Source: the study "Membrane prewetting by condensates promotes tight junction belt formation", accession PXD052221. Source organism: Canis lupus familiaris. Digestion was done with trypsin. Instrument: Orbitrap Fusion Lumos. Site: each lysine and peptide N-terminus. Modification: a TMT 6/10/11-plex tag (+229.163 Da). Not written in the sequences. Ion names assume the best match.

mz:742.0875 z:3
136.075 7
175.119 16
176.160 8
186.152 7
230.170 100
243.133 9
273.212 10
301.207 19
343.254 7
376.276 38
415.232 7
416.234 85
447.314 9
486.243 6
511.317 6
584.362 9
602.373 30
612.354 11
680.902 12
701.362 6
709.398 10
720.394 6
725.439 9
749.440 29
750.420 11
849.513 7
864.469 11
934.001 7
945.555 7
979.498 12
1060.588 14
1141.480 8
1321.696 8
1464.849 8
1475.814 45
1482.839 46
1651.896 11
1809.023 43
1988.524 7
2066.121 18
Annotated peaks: 376.276 is y1 | 602.373 is y3 | 749.440 is y4 | 864.469 is y5 | 979.498 is y6 | 750.420 is y8²⁺ | 1809.023 is y11 | 301.207 is b1 | 416.234 is b2 | 612.354 is b4 | 725.439 is b5 | 680.902 is b8²⁺ | 1475.814 is b9 | 584.362 is y3-H2O | 273.212 is a1 | 136.075 is immonium Y | 230.170 is cleaved tag
Call: ADPVLYKDDFPEK
Reliability: 99%
Other candidates: n/a
Modifications: only the fixed ones
Monoisotopic mass: 2223.2396 Da
Mass error: +0.5 ppm
Share of listed intensity explained: 67%
Bond coverage: 9 of 12
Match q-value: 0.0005
Residues whose order the peaks leave open: P3-V4, Y6-K7, P11-E12